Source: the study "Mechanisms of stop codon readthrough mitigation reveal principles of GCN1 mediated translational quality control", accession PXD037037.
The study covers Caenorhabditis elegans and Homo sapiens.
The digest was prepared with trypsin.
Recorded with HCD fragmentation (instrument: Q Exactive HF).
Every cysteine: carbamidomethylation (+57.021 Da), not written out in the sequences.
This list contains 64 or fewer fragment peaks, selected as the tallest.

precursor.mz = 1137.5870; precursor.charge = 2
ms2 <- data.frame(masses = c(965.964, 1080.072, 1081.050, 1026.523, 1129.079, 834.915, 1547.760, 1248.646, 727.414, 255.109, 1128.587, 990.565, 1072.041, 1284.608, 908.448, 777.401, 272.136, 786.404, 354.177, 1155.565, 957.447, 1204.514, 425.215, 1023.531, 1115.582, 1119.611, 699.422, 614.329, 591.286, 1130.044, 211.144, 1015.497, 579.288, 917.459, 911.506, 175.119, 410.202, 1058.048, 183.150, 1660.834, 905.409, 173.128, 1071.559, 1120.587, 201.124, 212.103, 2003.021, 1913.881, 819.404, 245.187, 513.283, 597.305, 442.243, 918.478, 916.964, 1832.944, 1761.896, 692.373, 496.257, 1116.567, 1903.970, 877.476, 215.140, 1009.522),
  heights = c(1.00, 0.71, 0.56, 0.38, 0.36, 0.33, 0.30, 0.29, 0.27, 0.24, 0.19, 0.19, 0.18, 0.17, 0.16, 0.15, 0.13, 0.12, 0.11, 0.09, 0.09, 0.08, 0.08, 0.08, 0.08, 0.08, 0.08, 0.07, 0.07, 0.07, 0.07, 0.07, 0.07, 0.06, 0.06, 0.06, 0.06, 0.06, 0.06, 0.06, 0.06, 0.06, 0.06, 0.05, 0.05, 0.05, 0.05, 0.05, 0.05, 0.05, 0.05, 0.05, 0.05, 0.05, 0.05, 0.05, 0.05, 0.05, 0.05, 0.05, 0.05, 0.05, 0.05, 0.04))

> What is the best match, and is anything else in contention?
1) DRVAATLPSDEELRDFDVLI, 0.99

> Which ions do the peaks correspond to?
183.150 int(LP-CO)
211.144 int(LP)
215.140 int(TL)
245.187 y2
255.109 b2-NH3
272.136 b2
354.177 b3-NH3
425.215 b4-NH3
442.243 b4
496.257 b5-NH3
513.283 b5
597.305 b6-NH3
614.329 b6
727.414 b7
777.401 b14^2
834.915 b15^2
877.476 y7
908.448 b16^2
911.506 b9
916.964 y16^2
917.459 y16^2 M+1
957.447 b17-NH3^2
965.964 b17^2
990.565 y8
1015.497 b18^2
1026.523 b10
1071.559 y19-NH3^2
1072.041 b19^2
1080.072 y19^2
1119.611 y9
1128.587 prec-H2O^2
1129.079 prec-NH3^2
1155.565 b11
1248.646 y10
1284.608 b12
1547.760 y13
1660.834 y14
1761.896 y15
1832.944 y16
1903.970 y17
1913.881 b17-NH3
2003.021 y18

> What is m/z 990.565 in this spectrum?
mz=990.565; ion=y8; description=the last 8 residues (LRDFDVLI), charge 1+

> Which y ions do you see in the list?
y2, y7, y8, y9, y10, y13, y14, y15, y16, y17, y18 and y19.

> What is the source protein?
NADH dehydrogenase [ubiquinone] 1 beta subcomplex subunit 11, mitochondrial (ndub-11, O44509, Caenorhabditis elegans), residues 162 to 181.